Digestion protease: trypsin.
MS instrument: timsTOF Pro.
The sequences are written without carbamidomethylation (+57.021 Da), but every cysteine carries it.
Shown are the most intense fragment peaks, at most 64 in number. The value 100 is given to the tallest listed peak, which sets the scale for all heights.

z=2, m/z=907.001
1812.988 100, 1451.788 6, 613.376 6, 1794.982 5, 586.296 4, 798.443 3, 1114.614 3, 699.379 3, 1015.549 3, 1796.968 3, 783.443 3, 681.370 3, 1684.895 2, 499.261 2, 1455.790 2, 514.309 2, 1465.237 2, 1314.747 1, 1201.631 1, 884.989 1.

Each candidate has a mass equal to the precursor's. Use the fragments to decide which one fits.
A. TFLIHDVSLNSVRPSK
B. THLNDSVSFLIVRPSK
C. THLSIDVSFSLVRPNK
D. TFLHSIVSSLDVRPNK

(D)
Matches among the b and y ions: 2 for A, 0 for B, 3 for C and 11 for D.

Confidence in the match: 99%
Assigned peaks:
m/z 499.261: b4+
m/z 514.309: y4+
m/z 586.296: b5+
m/z 613.376: y5+
m/z 681.370: b6-H2O+
m/z 699.379: b6+
m/z 798.443: b7+
m/z 1015.549: y9+
m/z 1114.614: y10+
m/z 1314.747: y12+
m/z 1451.788: y13+
m/z 1455.790: b13+
m/z 1812.988: precursor+